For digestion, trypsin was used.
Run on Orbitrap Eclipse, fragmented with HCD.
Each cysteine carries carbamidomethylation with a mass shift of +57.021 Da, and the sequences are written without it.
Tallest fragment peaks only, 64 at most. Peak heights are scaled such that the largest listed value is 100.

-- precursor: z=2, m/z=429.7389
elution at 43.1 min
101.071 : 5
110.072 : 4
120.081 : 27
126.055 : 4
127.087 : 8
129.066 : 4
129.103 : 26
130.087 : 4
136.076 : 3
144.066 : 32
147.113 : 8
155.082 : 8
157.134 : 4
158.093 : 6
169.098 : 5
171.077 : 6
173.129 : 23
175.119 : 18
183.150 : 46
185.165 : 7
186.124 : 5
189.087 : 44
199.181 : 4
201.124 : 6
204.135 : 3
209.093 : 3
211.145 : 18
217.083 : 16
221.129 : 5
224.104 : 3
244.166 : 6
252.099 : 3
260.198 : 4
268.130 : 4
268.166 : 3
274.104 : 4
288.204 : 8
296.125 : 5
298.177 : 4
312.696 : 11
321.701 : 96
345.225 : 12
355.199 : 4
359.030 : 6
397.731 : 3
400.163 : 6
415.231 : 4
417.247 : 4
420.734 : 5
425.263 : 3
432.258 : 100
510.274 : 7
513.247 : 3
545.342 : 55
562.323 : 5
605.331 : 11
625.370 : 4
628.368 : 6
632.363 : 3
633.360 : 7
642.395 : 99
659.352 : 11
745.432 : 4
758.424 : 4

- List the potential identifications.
  DTPLSGIR [confident]

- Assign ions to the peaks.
  175.119 [y1], 288.204 [y2], 345.225 [y3], 432.258 [y4], 545.342 [y5], 642.395 [y6], 321.701 [y6²⁺], 217.083 [b2], 158.093 [y1-NH3], 415.231 [y4-NH3], 625.370 [y6-NH3], 312.696 [y6-H2O²⁺], 296.125 [b3-H2O], 189.087 [a2], 420.734 [precursor-H2O²⁺], 173.129 [internal LS-CO], 183.150 [internal PL-CO], 201.124 [internal LS], 211.145 [internal PL], 298.177 [internal PLS]
Probably mixed in: GPISDALAHHLR (3+, m/z 429.57): 155.082 [b2], 268.166 [b3], 355.199 [b4], 425.263 [y3], 562.323 [y4], 633.360 [y5]